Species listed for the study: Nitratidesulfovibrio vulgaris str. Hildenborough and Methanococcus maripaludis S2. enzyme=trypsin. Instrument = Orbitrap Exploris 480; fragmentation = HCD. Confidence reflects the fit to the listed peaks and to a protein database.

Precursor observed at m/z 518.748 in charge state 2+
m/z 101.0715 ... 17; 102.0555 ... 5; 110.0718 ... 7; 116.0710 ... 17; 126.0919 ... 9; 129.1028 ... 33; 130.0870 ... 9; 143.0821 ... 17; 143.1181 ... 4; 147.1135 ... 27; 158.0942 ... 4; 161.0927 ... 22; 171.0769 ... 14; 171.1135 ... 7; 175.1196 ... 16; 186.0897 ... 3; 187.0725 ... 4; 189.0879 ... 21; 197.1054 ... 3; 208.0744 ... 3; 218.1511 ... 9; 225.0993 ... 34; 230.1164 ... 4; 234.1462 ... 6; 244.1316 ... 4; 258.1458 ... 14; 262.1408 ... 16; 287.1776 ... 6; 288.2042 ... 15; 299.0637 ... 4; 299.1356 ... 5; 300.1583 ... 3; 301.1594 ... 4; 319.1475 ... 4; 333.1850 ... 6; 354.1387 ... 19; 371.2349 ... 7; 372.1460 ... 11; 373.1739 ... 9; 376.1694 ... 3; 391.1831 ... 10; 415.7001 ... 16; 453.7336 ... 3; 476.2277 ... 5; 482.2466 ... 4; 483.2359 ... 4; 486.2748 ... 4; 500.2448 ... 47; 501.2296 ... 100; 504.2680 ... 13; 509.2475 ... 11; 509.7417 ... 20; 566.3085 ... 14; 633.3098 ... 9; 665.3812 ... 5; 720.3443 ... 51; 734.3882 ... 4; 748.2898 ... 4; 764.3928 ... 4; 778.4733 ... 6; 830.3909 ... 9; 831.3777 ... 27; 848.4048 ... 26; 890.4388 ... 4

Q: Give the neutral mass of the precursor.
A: Take the m/z, subtract 1.00728, multiply what remains by 2, and you get 1035.481 Da.

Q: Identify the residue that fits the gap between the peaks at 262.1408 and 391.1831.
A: The residue mass of glutamate (E) is 129.0426, which matches the gap of 129.0423.

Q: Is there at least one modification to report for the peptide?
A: No, none.

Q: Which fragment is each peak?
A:
- 147.1135: y1 +K
- 262.1408: y2 +D
- 391.1831: y3 +E
- 504.2680: y4 +L
- 633.3098: y5 +E
- 720.3443: y6 +S
- 848.4048: y7 +Q
- 189.0879: b2 +ST
- 129.1028: y1-H2O
- 130.0870: y1-NH3
- 244.1316: y2-H2O
- 373.1739: y3-H2O
- 830.3909: y7-H2O
- 831.3777: y7-NH3
- 415.7001: y7-H2O 2+
- 171.0769: b2-H2O
- 299.1356: b3-H2O
- 161.0927: a2
- 509.7417: parent-H2O 2+
- 101.0715: imm Q
- 102.0555: imm E

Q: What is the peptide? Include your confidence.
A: STQSELEDK, 0.99